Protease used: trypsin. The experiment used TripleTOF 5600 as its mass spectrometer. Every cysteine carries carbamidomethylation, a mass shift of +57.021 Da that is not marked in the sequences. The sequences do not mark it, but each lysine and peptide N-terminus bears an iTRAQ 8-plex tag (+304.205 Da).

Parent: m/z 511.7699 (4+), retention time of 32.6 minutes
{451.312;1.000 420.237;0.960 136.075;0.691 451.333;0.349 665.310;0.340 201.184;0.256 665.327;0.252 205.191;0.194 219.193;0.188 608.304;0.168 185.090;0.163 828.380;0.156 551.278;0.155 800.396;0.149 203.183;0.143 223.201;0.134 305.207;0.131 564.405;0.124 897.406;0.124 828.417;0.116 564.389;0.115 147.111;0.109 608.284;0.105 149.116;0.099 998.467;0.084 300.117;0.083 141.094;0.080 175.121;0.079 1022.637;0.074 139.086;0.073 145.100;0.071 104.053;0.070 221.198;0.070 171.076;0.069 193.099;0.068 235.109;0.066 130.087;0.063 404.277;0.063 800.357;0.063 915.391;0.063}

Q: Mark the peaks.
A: 451.31 y1 | 564.41 y2 | 420.24 b1 | 551.28 b2 | 608.30 b3 | 665.33 b4 | 828.38 b5 | 897.41 b6-H2O | 998.47 b7-H2O | 104.05 imm M | 136.08 imm Y

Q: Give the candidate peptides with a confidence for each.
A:
1. DMGGYSTTTDFIK	almost certain, 99%

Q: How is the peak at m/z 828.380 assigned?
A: At m/z 828.380: b5, corresponding to the first 5 residues (DMGGY), charge 1+.

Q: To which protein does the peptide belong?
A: Isocitrate dehydrogenase [NAD] subunit, mitochondrial (IDH3B, A0ABI7Z059), residues 362 to 374.